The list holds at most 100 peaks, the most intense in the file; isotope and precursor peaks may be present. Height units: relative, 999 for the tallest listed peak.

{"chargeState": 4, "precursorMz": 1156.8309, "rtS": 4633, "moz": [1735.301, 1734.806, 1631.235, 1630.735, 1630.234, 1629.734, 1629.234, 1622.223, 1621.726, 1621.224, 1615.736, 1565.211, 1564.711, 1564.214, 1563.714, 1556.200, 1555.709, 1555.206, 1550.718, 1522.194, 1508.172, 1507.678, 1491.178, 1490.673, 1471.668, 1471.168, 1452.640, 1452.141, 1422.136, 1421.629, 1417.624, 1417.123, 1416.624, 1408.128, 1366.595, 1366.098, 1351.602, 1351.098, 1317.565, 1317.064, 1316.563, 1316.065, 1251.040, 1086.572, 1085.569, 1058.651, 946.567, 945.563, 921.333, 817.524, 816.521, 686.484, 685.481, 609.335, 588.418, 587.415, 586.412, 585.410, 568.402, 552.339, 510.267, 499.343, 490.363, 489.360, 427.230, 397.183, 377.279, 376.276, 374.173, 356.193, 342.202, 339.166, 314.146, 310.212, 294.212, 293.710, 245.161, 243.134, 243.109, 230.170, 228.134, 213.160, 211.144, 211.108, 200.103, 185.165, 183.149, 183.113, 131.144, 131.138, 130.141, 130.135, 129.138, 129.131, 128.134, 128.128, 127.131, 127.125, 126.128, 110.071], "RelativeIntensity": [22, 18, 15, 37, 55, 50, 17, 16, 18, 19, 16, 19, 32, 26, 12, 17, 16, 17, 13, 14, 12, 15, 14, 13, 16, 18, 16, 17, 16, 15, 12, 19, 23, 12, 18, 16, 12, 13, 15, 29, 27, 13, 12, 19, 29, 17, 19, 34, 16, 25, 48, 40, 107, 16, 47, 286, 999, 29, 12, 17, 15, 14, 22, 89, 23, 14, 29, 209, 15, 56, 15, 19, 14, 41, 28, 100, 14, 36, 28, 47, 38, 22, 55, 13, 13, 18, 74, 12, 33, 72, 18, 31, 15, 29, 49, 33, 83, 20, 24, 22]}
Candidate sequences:
1. LNQATVTSNRPGLFYGQC(cam)SEIC(cam)GSNHSFMPIVLEMVPLK(tmt) [0.90]
Theoretical neutral mass: 4623.2949 Da
Precursor mass error: -0.1 ppm
Cleavages seen: 13 of 38
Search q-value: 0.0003
Assignments: y3 586.412, y3 isotope 587.415, y1 376.276, y4 685.481, y3++ 293.710, y2 489.360, reporter ion 127.131, int. PI-CO 183.149, reporter ion 131.138, b3 356.193, int. PI 211.144, b29++ 2nd isotope 1630.234, b29++ isotope 1629.734, reporter ion 128.134, y5 816.521, intact tag 230.170, y3 2nd isotope 588.418, int. PIV 310.212, y4 isotope 686.484, b2 228.134, b29++ 3rd isotope 1630.735, int. EI 243.134, y6 945.563, reporter ion 128.128, reporter ion 131.144, b28++ 2nd isotope 1564.711, reporter ion 130.135, y1 isotope 377.279, b10 1085.569, reporter ion 129.131, int. NQ 243.109, y3++ isotope 294.212, b28++ isotope 1564.214, y5 isotope 817.524, reporter ion 126.128, b4 427.230, y2 isotope 490.363, immonium H 110.071, int. IV 213.160, reporter ion 127.125, b28++ 3rd isotope 1565.211, b10 isotope 1086.572, b3-NH3 339.166, y6 isotope 946.567, reporter ion 130.141, int. IV-CO 185.165, b28-NH3++ 2nd isotope 1556.200, int. PIVLE 552.339, b28-NH3++ 1555.206, y7 1058.651, b29++ 1629.234, b28-NH3++ isotope 1555.709, b6-H2O 609.335, reporter ion 129.138, int. VLE 342.202, int. LEM 374.173, b5-H2O 510.267, int. NQA 314.146, int. QA 200.103, b2-NH3 211.108, b28++ 1563.714, y3-H2O 568.402

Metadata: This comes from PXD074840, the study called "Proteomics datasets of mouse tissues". Sample origin: Mus musculus. Sample details: strain: C57BL/6N; sex: male and female mixed in TMT set. Proteins were subjected to digestion with trypsin. Instrument and fragmentation method: Orbitrap Exploris 240, HCD.